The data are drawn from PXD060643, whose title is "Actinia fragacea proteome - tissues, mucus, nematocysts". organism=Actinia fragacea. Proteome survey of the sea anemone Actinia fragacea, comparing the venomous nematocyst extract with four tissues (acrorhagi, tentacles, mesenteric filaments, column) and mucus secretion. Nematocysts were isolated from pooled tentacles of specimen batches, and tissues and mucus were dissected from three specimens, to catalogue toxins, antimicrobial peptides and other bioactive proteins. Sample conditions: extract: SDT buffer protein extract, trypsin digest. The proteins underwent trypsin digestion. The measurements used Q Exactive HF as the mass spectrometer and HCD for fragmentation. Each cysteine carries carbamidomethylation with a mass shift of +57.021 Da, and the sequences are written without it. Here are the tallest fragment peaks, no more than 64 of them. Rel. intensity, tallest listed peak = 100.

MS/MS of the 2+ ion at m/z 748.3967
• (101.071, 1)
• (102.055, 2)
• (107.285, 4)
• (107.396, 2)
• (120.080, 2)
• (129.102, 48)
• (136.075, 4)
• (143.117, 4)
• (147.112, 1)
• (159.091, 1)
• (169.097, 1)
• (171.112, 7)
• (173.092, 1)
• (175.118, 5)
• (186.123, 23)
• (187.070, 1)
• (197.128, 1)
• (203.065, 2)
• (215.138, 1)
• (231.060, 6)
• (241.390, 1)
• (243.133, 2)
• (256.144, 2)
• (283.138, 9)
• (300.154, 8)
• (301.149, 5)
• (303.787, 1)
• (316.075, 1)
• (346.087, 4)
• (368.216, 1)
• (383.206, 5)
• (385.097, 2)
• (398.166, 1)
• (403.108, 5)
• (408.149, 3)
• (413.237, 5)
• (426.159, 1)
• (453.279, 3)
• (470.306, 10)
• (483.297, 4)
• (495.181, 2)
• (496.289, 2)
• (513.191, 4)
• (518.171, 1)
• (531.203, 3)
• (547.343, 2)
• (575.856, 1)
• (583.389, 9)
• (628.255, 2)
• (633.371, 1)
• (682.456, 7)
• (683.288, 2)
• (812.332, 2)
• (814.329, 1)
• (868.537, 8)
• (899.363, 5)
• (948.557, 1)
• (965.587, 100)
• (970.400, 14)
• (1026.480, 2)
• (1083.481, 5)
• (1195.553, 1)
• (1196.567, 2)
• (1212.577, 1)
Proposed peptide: DDDGKPWVLPVVR - almost certain
Modifications: none
Calculated monoisotopic mass: 1494.7831 Da
Error: -2.8 ppm
Explained intensity: 59%
Bonds covered: 9 of 12
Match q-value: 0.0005
Observed mass: 1494.779 Da
Ions assigned: y1 = 175.12, y4 = 470.31, y5 = 583.39, y6 = 682.46, y7 = 868.54, y8 = 965.59, y8++ = 483.30, y9++ = 547.34, y10++ = 575.86, y11++ = 633.37, b2 = 231.06, b3 = 346.09, b4 = 403.11, b5 = 531.20, b6 = 628.26, b7 = 814.33, b9 = 1026.48, y4-NH3 = 453.28, y8-NH3 = 948.56, b4-H2O = 385.10, b5-H2O = 513.19, a2 = 203.07, internal GK = 186.12, internal PV = 197.13, internal DGK = 301.15, internal PWV = 383.21, internal PWVL = 496.29, Imm-W = 159.09